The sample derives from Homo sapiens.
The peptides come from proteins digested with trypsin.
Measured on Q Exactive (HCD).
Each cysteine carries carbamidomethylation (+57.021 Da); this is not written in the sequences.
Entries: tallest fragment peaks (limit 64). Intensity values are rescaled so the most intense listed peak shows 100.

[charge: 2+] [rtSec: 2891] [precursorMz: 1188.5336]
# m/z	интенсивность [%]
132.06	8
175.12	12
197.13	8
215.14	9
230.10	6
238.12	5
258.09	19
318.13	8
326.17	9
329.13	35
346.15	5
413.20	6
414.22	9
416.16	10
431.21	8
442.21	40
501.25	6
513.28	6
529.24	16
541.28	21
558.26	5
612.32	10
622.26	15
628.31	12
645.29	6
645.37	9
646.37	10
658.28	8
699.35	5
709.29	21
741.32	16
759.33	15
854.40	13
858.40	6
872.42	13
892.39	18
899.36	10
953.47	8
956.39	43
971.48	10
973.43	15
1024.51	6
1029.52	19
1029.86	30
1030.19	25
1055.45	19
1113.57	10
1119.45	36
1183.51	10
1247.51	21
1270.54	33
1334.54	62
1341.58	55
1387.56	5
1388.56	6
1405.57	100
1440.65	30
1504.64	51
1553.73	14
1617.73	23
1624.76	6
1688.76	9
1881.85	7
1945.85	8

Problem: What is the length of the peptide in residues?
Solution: It has 21 residues.

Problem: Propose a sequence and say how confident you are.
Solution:
#1 LTESPCALVASQYGW[Trp->Kynurenin]SGNM[Oxidation]ER [90%]

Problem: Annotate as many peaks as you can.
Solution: {"175.12": "y1", "197.13": "b2-H2O", "215.14": "b2", "230.10": "PC-CO internal", "258.09": "PC internal", "318.13": "TES internal", "326.17": "b3-H2O", "329.13": "PCA internal", "413.20": "b4-H2O", "416.16": "SPCA internal", "431.21": "b4", "442.21": "PCAL internal", "541.28": "PCALV internal", "558.26": "y5-CH4SO", "612.32": "PCALVA internal", "622.26": "y5", "645.29": "y6-CH4SO", "709.29": "y6", "741.32": "b7-H2O", "759.33": "b7", "854.40": "b8-H2O", "872.42": "b8", "892.39": "y8-CH4SO", "899.36": "y7", "953.47": "b9-H2O", "956.39": "y8", "971.48": "b9", "973.43": "y17^2", "1024.51": "b10-H2O", "1055.45": "y9-CH4SO", "1119.45": "y9", "1183.51": "y10-CH4SO", "1247.51": "y10", "1270.54": "y11-CH4SO", "1334.54": "y11", "1341.58": "y12-CH4SO", "1387.56": "y12-H2O", "1388.56": "y12-NH3", "1405.57": "y12", "1440.65": "y13-CH4SO", "1504.64": "y13", "1553.73": "y14-CH4SO", "1617.73": "y14", "1624.76": "y15-CH4SO", "1688.76": "y15", "1881.85": "y17-CH4SO", "1945.85": "y17"}

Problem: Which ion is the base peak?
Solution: The ion y12 accounts for m/z 1405.57: the last 12 residues (ASQYGWSGNMER), charge 1+.

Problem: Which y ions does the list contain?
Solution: y1, y5, y6, y7, y8, y9, y10, y11, y12, y13, y14, y15 and y17.